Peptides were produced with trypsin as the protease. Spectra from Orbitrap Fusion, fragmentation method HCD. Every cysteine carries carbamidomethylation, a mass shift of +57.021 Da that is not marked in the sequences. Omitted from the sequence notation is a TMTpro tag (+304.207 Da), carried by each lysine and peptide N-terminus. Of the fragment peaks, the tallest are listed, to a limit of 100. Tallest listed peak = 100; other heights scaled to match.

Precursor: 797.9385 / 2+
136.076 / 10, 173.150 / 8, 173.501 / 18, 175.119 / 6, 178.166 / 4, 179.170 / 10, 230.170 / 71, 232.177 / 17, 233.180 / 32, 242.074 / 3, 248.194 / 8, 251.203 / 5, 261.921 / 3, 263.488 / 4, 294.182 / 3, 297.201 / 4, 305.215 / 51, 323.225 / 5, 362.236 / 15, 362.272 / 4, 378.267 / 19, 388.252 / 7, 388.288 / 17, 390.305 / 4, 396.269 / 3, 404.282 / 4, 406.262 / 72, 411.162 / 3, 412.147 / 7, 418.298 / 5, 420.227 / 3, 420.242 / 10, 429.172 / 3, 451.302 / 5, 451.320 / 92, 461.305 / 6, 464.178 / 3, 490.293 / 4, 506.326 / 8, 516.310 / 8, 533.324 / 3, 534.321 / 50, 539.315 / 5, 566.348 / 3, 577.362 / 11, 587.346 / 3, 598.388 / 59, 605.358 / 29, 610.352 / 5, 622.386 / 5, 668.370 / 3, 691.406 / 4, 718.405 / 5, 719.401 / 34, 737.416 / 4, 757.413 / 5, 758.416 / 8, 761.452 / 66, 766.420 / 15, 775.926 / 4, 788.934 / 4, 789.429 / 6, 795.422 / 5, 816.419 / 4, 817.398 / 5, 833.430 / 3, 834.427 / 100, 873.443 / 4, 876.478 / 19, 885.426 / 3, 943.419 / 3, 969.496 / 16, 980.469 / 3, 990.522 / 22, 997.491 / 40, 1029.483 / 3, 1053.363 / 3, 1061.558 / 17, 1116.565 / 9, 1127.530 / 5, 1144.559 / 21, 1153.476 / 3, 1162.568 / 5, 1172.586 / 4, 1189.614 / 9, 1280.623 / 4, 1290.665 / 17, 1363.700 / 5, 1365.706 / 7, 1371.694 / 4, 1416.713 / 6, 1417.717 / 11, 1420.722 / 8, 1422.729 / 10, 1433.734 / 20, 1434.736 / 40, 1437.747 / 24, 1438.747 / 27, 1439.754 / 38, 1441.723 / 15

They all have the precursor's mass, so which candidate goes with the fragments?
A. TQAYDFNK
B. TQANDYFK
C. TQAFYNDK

Answer: B, TQANDYFK.

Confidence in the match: high, 99%
Ion assignments: 451.320 [y1 +K], 598.388 [y2 +F], 761.452 [y3 +Y], 876.478 [y4 +D], 990.522 [y5 +N], 1061.558 [y6 +A], 1189.614 [y7 +Q], 406.262 [b1 +T], 534.321 [b2 +Q], 605.358 [b3 +A], 719.401 [b4 +N], 834.427 [b5 +D], 997.491 [b6 +Y], 1144.559 [b7 +F], 1172.586 [y7-NH3], 516.310 [b2-H2O], 587.346 [b3-H2O], 816.419 [b5-H2O], 817.398 [b5-NH3], 980.469 [b6-NH3], 1127.530 [b7-NH3], 378.267 [a1], 506.326 [a2], 577.362 [a3], 691.406 [a4], 969.496 [a6], 1116.565 [a7], 788.934 [parent-H2O++], 789.429 [parent-NH3++], 429.172 [int. QAND], 464.178 [int. ANDY], 136.076 [Imm-Y], 305.215 [tag ion]